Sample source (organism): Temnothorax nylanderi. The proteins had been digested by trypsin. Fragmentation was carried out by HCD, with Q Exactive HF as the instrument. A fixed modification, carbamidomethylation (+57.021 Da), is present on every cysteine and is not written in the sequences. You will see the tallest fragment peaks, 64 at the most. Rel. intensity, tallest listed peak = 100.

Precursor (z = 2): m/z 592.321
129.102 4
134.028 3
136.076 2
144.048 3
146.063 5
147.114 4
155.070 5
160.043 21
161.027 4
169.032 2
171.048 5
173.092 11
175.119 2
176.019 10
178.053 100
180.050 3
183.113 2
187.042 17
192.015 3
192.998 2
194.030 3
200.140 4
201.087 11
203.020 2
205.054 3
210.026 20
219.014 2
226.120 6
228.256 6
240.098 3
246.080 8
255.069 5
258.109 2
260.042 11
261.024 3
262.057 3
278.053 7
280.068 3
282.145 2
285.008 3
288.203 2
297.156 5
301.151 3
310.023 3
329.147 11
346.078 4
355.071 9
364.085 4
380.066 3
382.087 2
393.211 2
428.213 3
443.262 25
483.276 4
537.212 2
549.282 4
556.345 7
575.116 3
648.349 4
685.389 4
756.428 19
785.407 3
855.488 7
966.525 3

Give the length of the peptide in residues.
The peptide is 11 residues long.

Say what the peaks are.
mz,ion
443.262,y4
756.428,y7
173.092,a2
201.087,b2
329.147,b3
855.488,y8
556.345,y5
297.156,internal-PQA
483.276,y9-18(2+)
200.140,y2-18
685.389,y6
129.102,y1-18
147.114,y1
428.213,b4
966.525,y9-17
301.151,a3

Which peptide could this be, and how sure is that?
AEQVAELPQAK
Probability: 99%

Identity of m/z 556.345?
The ion observed at m/z 556.345 is y5. It represents the last 5 residues (LPQAK), charge 1+.

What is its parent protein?
Probable serine/threonine-protein kinase kinX (LOC112459079, A0A6J1QDG5, Temnothorax curvispinosus), residues 424 to 434; number of other genes with the same peptide: 1.

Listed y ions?
y1, y4, y5, y6, y7 and y8.

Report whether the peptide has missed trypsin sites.
No, none.